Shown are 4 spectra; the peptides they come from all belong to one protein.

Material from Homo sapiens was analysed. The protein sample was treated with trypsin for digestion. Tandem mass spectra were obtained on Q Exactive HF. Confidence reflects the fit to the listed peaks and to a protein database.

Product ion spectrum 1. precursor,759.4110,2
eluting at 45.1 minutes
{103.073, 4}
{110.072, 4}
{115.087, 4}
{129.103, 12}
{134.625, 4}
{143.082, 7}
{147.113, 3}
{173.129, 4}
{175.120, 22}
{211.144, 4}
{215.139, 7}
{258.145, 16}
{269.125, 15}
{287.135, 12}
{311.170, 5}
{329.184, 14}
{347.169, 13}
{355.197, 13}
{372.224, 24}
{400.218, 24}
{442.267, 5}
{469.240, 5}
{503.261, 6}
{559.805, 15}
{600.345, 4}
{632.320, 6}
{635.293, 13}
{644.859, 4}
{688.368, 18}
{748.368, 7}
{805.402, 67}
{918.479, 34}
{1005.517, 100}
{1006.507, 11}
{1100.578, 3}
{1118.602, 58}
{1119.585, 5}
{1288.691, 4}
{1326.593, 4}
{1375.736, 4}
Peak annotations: 175.120: y1, 347.169: y3, 635.293: y5, 748.368: y6, 805.402: y7, 918.479: y8, 1005.517: y9, 503.261: y9++, 1118.602: y10, 559.805: y10++, 1288.691: y12, 644.859: y12++, 1375.736: y13, 688.368: y13++, 143.082: b2, 287.135: b4, 400.218: b5, 600.345: b7, 1100.578: y10-H2O, 269.125: b4-H2O, 115.087: a2, 372.224: a5, 258.145: internal SGL, 329.184: internal ASGL
Peptide matches:
1. AASGLLSIGLC(+57.02)KGDR (99%)

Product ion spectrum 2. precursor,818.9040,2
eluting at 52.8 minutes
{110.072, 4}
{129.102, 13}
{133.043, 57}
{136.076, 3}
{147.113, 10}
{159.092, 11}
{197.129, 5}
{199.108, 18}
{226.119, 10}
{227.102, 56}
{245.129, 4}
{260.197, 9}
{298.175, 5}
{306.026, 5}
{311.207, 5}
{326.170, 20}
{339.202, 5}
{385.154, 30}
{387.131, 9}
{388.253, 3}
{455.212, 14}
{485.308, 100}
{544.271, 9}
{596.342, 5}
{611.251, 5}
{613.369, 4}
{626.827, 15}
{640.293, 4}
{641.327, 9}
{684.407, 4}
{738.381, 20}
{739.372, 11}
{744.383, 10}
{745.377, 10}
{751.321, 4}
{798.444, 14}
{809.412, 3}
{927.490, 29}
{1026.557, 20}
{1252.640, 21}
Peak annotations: 147.113: y1, 260.197: y2, 388.253: y4, 485.308: y5, 613.369: y6, 684.407: y7, 798.444: y8, 927.490: y9, 1026.557: y10, 1252.640: y12, 626.827: y12++, 385.154: b3, 611.251: b5, 129.102: y1-H2O, 596.342: y6-NH3, 197.129: a2, 199.108: internal PE-CO, 226.119: internal QP, 227.102: internal PE, 326.170: internal PEV, 339.202: internal PGAL, 387.131: internal C(+57.02)PE, 455.212: internal PEVE, 640.293: internal PEVENA, 133.043: C(cam) immonium
Peptide matches:
1. (-17.03)-QIC(+57.02)PEVENAQPGALK (99%)

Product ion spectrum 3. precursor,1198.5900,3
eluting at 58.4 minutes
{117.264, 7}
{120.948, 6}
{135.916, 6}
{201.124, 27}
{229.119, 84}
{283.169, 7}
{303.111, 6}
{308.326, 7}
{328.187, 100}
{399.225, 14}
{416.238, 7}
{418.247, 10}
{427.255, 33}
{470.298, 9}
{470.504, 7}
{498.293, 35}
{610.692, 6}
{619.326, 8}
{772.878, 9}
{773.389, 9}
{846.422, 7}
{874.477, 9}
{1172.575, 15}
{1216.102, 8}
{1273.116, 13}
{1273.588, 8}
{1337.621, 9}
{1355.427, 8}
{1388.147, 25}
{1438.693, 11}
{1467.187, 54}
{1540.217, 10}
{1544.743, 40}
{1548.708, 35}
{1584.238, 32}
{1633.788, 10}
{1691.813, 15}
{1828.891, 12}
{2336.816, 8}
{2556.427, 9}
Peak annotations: 418.247: y4, 874.477: y8, 1544.743: y14, 772.878: y14++, 1691.813: y15, 846.422: y15++, 1828.891: y16, 1172.575: y21++, 1216.102: y22++, 1273.116: y23++, 1337.621: y24++, 1388.147: y25++, 1438.693: y26++, 1467.187: y27++, 1548.708: y28++, 1584.238: y29++, 1633.788: y30++, 229.119: b2, 328.187: b3, 427.255: b4, 498.293: b5, 1540.217: y28-NH3++, 201.124: a2, 470.298: a5
Peptide matches:
1. DLVVAYGTTENSPVTFAHFPEDTVEQKAESVGR (99%)

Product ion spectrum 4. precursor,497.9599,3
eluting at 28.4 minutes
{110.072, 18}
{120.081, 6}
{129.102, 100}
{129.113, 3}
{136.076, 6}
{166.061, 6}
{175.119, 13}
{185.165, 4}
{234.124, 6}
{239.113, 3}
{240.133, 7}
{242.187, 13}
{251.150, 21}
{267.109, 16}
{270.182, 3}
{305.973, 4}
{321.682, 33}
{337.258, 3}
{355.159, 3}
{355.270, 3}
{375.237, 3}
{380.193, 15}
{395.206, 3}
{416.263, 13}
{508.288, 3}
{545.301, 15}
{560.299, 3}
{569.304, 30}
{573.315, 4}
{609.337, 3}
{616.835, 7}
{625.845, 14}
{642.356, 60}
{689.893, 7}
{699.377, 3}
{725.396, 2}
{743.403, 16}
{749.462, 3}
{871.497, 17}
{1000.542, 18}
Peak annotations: 175.119: y1, 416.263: y3, 545.301: y4, 642.356: y5, 321.682: y5++, 743.403: y6, 871.497: y7, 1000.542: y8, 569.304: y9++, 625.845: y10++, 689.893: y11++, 242.187: b2, 355.270: b3, 749.462: b6, 375.237: b6++, 725.396: y6-H2O, 560.299: y9-H2O++, 616.835: y10-H2O++, 337.258: b3-H2O, 239.113: internal HE-CO, 251.150: internal LH, 267.109: internal HE, 355.159: internal PEQ, 380.193: internal LHE, 395.206: internal HEK, 508.288: internal KLHE, 110.072: H immonium, 129.113: R immonium
Peptide matches:
1. LKLHEKTPEQLR (99%)

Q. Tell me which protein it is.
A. Medium-chain acyl-CoA ligase ACSF2, mitochondrial (ACSF2, Q96CM8).

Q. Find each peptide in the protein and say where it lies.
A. AASGLLSIGLCKGDR (112-126), QICPEVENAQPGALK (192-206), LKLHEKTPEQLR (291-302), DLVVAYGTTENSPVTFAHFPEDTVEQKAESVGR (403-435).

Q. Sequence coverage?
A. The coverage comes to 75 of 615 residues, or 12%.